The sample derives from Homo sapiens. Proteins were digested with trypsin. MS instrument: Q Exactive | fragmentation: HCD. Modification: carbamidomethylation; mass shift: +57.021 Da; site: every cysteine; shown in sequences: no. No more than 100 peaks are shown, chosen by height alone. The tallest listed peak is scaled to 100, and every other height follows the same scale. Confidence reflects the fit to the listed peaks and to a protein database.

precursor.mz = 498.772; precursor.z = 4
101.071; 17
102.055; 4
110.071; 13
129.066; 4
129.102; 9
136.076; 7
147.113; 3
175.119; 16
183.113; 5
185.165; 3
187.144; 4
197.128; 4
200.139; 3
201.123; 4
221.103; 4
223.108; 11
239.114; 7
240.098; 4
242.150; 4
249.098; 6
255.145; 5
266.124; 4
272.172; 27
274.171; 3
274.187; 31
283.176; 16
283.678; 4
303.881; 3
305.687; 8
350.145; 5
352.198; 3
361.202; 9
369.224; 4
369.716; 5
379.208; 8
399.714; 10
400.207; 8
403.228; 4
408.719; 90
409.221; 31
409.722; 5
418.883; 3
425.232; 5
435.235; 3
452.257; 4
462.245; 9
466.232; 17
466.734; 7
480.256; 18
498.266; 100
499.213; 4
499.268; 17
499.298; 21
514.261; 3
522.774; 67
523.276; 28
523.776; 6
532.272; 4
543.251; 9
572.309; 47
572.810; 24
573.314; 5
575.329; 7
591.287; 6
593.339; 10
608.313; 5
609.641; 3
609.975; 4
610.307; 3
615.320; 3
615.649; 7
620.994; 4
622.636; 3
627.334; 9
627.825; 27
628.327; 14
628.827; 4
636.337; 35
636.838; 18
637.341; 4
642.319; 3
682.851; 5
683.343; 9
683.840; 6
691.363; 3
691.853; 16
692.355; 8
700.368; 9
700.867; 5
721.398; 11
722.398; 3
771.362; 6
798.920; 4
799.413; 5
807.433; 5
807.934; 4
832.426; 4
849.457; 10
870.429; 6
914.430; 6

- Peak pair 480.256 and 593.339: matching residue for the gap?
  The gap equals 113.083 and corresponds to leucine or isoleucine (L/I), which has a residue mass of 113.084.

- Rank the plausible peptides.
  * LQHTLQQVLDQREEVR | high, 99%

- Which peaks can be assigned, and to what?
  y1 +R at 175.119, y2 +V at 274.187, y3 +E at 403.228, y4 +E at 532.272, y6^2 +QR at 408.719, y7^2 +D at 466.232, y8^2 +L at 522.774, y9^2 +V at 572.309, y10^2 +Q at 636.337, y11^2 +Q at 700.368, y13^2 +TL at 807.433, b2 +LQ at 242.150, b3 +H at 379.208, b4 +T at 480.256, b5 +L at 593.339, b6 +Q at 721.398, b6^2 at 361.202, b7 +Q at 849.457, b7^2 at 425.232, y4-H2O at 514.261, y6-H2O^2 at 399.714, y6-NH3^2 at 400.207, y7-NH3 at 914.430, y10-H2O^2 at 627.334, y10-NH3^2 at 627.825, y11-H2O^2 at 691.363, y11-NH3^2 at 691.853, y13-NH3^2 at 798.920, b4-H2O at 462.245, b5-H2O at 575.329, b6-H2O^2 at 352.198, b7-NH3 at 832.426, a4 at 452.257, HT-H2O internal at 221.103, HT internal at 239.114, QH internal at 266.124, QREE internal at 543.251, Q immonium at 101.071, E immonium at 102.055, H immonium at 110.071, y6^2+i at 409.221, y6^2+2i at 409.722, y7^2+i at 466.734, y8^2+i at 523.276, y8^2+2i at 523.776, y9^2+i at 572.810, y9^2+2i at 573.314, y10-NH3^2+i at 628.327, y10-NH3^2+2i at 628.827, y10^2+i at 636.838, y10^2+2i at 637.341, y11-NH3^2+i at 692.355, y11^2+i at 700.867, b6+i at 722.398, y13^2+i at 807.934

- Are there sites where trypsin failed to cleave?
  1, after R12.